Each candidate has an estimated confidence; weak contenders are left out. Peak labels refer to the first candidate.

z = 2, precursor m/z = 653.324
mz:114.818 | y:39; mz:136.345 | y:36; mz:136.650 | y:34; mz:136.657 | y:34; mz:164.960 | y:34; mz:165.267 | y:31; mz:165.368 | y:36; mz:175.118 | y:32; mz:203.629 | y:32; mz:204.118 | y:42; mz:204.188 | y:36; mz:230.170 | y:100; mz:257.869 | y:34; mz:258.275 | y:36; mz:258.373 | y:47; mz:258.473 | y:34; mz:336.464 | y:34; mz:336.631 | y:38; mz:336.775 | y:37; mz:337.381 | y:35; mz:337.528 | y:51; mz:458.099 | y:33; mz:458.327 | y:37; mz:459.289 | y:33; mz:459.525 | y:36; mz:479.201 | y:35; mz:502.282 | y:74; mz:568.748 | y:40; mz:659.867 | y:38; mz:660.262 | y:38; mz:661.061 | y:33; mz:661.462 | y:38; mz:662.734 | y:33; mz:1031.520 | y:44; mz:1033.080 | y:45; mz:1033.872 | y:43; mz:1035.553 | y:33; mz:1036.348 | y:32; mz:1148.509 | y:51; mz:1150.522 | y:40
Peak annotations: 175.118: y1, 479.201: y4, 502.282: b3, 230.170: whole tag
ID: [+229.1629]-ASNPVESGC[+57.0215]R
Confidence: 90%
Theoretical neutral mass: 1304.6346 Da | Backbone bonds with an ion: 3 of 9

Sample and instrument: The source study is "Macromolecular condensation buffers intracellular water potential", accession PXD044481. The sample was sourced from Mus musculus. Sample conditions: material: primary lung fibroblasts; tmt channels: control, hypoosmotic, hyperosmotic, low temperature, high temperature (duplicates) mixed in one run. The enzyme used for digestion was trypsin. Instrument: Q Exactive, HCD.